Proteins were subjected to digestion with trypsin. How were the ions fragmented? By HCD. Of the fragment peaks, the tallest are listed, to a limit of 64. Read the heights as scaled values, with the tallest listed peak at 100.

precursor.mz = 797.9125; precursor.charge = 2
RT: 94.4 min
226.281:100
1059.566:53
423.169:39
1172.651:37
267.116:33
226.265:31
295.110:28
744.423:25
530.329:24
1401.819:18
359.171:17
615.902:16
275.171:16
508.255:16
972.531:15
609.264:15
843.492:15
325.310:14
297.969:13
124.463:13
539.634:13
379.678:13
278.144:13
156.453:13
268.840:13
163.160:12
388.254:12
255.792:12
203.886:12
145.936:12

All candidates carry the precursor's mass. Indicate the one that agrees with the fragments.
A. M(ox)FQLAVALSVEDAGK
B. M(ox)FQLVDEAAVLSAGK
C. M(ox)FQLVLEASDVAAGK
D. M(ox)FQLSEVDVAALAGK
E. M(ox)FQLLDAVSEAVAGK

Choice D, M(ox)FQLSEVDVAALAGK.

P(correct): 0.99
Fragment ions: 275.171 y3 | 388.254 y4 | 530.329 y6 | 744.423 y8 | 843.492 y9 | 972.531 y10 | 1059.566 y11 | 1172.651 y12 | 295.110 b2 | 423.169 b3 | 359.171 b3-64 | 267.116 a2